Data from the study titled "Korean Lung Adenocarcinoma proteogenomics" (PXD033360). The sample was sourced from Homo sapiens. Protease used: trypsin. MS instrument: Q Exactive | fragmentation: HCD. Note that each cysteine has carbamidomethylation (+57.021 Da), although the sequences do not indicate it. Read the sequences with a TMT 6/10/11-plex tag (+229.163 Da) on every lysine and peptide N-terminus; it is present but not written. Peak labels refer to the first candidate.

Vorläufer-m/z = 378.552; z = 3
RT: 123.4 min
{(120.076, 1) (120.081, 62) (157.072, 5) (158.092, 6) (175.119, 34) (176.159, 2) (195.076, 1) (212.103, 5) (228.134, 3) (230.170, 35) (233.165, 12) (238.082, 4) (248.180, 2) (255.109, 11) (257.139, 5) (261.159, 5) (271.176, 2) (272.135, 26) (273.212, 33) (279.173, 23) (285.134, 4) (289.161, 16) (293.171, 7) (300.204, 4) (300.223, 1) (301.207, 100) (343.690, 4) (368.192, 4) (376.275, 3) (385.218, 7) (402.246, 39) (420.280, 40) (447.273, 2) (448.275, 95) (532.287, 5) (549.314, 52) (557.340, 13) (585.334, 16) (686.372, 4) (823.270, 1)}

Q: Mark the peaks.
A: y1 +R 175.119; y2 +N 289.161; y3 +L 402.246; y4 +F 549.314; y5 +H 686.372; y5++ 343.690; b1 +A 301.207; b2 +F 448.275; b3 +H 585.334; b3++ 293.171; y1-NH3 158.092; y2-NH3 272.135; y3-NH3 385.218; y4-NH3 532.287; a1 273.212; a2 420.280; a3 557.340; internal-LN 228.134; internal-FL-CO 233.165; internal-FH-CO 257.139; internal-FL 261.159; internal-FH 285.134; imm(F) 120.081; intact tag 230.170

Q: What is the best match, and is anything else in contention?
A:
1. AFHFLNR [0.99]

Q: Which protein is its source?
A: Scavenger receptor cysteine-rich domain-containing protein DMBT1 (DMBT1, Q9UGM3), residues 2346 to 2352.

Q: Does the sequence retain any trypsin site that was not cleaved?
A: No.

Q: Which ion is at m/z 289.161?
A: Assignment for m/z 289.161: y2, i.e. the last 2 residues (NR), charge 1+.